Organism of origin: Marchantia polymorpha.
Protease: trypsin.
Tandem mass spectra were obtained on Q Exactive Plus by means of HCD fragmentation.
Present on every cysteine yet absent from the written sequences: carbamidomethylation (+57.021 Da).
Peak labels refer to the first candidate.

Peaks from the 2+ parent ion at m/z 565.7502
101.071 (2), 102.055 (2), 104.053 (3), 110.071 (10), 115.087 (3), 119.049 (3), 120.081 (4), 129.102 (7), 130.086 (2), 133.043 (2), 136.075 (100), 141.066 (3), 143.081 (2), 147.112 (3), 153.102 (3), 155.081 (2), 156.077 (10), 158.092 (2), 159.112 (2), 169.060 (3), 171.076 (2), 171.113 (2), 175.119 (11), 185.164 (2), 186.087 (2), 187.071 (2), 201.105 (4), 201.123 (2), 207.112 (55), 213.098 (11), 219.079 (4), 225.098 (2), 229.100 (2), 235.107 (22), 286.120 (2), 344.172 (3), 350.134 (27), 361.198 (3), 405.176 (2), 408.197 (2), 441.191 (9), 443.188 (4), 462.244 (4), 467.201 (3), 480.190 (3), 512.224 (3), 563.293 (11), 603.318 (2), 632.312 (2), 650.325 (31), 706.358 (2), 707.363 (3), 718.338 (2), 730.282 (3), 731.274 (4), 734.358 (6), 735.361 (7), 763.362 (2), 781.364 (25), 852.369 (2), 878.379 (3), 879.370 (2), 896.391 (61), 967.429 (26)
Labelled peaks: y1+ = 175.119, y2+ = 361.198, y3+ = 462.244, y4+ = 563.293, y5+ = 650.325, y6+ = 781.364, y7+ = 896.391, y8+ = 967.429, b2+ = 235.107, b3+ = 350.134, y1-NH3+ = 158.092, y2-NH3+ = 344.172, y5-H2O+ = 632.312, y7-H2O+ = 878.379, y7-NH3+ = 879.370, a2+ = 207.112, AD internal = 187.071, MS internal = 219.079, imm. M = 104.053, imm. Y = 136.075
Candidate: YADMSTTWR
P(correct): 0.99
Modified residues: none; Share of listed intensity explained: 73%; Bonds covered: 8 of 8; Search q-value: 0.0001; Protein: NADP-dependent oxidoreductase domain-containing protein (AXG93_2789s1170, A0A176W814)